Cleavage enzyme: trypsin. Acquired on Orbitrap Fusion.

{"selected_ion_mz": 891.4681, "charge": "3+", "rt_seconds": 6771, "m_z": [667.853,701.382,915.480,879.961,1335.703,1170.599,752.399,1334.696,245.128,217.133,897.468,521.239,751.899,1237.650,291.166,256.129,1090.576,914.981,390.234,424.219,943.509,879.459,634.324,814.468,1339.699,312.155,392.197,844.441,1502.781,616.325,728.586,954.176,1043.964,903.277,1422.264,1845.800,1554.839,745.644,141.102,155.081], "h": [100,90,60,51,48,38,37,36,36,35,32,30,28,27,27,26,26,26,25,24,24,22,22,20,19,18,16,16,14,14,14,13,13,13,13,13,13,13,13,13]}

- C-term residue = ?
  Lysine [K].

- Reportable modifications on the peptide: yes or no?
  No modifications to list.

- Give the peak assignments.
  291.17 y3 +SGK, 390.23 y4 +V, 701.38 y7 +PDV, 814.47 y8 +L, 943.51 y9 +E, 1090.58 y10 +F, 1237.65 y11 +F, 1334.70 y12 +P, 667.85 y12^2+, 1502.78 y14 +PA, 751.90 y14^2+, 879.46 y17^2+ +PGT, 914.98 y18^2+ +A, 616.33 b6, 844.44 b8 +DL, 915.48 b9 +A, 1170.60 b12 +PGT, 634.32 b13^2+ +P, 897.47 b9-18, 155.08 internal PG, 217.13 internal PF-28, 245.13 internal PF, 256.13 internal PGT, 312.16 internal PDV, 392.20 internal PFF, 424.22 internal PGTPA, 521.24 internal PFFE, 752.40 y14^2+ iso1, 1335.70 y12 iso1

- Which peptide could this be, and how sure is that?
  AKTESVDLAPGTPAPFFELPDVVSGK
Chance of being right: 0.99

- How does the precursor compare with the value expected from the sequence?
  The mass error is +3.0 ppm, as the calculated m/z is 891.4654.

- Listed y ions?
  y3, y4, y7, y8, y9, y10, y11, y12, y14, y17 and y18.

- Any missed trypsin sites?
  The number of missed sites is 1: after K2.

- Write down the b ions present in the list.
  b6, b8, b9, b12 and b13.